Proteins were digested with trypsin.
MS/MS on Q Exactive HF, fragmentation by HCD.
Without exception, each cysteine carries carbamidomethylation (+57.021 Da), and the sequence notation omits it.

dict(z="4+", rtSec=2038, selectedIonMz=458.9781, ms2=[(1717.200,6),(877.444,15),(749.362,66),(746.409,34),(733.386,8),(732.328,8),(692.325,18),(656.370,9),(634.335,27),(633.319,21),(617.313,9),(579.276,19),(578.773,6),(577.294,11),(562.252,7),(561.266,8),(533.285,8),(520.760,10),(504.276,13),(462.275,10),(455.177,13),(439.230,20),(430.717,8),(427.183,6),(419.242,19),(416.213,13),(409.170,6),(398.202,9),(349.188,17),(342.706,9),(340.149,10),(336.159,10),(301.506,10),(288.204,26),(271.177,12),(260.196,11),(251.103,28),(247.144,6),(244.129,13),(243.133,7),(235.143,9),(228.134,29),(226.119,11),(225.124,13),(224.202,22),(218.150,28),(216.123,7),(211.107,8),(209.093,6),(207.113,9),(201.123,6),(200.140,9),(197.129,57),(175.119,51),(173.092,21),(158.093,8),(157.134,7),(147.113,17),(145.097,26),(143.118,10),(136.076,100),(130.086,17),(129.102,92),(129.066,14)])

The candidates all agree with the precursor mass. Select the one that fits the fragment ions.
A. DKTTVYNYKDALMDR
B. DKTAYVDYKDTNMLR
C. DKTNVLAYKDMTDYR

Select B (DKTAYVDYKDTNMLR). Matched b and y ions per candidate: 3 for A, 13 for B and 3 for C.

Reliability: 98%
Annotation:
175.119,y(1)
288.204,y(2)
419.242,y(3)
533.285,y(4)
634.335,y(5)
749.362,y(6)
877.444,y(7)
439.230,y(7)^2+
520.760,y(8)^2+
244.129,b(2)
173.092,b(3)^2+
416.213,b(4)
579.276,b(5)
158.093,y(1)-NH3
271.177,y(2)-NH3
617.313,y(5)-NH3
732.328,y(6)-NH3
430.717,y(7)-NH3^2+
226.119,b(2)-H2O
398.202,b(4)-H2O
561.266,b(5)-H2O
562.252,b(5)-NH3
136.076,Y immonium